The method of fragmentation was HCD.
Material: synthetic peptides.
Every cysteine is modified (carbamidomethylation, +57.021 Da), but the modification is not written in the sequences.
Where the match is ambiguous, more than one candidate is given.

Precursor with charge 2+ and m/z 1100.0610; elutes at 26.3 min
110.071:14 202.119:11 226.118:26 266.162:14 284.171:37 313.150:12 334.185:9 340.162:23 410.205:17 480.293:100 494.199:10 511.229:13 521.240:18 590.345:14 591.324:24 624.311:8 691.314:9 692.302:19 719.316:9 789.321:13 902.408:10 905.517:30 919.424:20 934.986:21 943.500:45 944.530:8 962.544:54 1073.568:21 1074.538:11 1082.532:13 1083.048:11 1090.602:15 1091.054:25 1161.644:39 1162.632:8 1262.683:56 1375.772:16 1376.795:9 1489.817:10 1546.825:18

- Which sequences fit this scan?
  EPSPQNGNITAQGPSIQPVHK - 99%

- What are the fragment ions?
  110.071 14 H immonium
202.119 11 n/a
226.118 26 int PQ
266.162 14 y2-H2O
284.171 37 y2
313.150 12 int SPQ
334.185 9 n/a
340.162 23 int PQN
410.205 17 int PSPQ
480.293 100 y4
494.199 10 n/a
511.229 13 int PQNGN
521.240 18 b5-H2O
590.345 14 n/a
591.324 24 y5-NH3
624.311 8 int PQNGNI
691.314 9 n/a
692.302 19 b7-H2O
719.316 9 n/a
789.321 13 n/a
902.408 10 n/a
905.517 30 y8
919.424 20 b9-H2O
934.986 21 y18-NH3++
943.500 45 y18++
944.530 8 y9-H2O
962.544 54 y9
1073.568 21 y10-NH3
1074.538 11 n/a
1082.532 13 n/a
1083.048 11 n/a
1090.602 15 y10
1091.054 25 precursor-H2O++
1161.644 39 y11
1162.632 8 n/a
1262.683 56 y12
1375.772 16 y13
1376.795 9 n/a
1489.817 10 y14
1546.825 18 y15

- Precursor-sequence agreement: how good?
  The mass error is -0.2 ppm, as the calculated m/z is 1100.0613.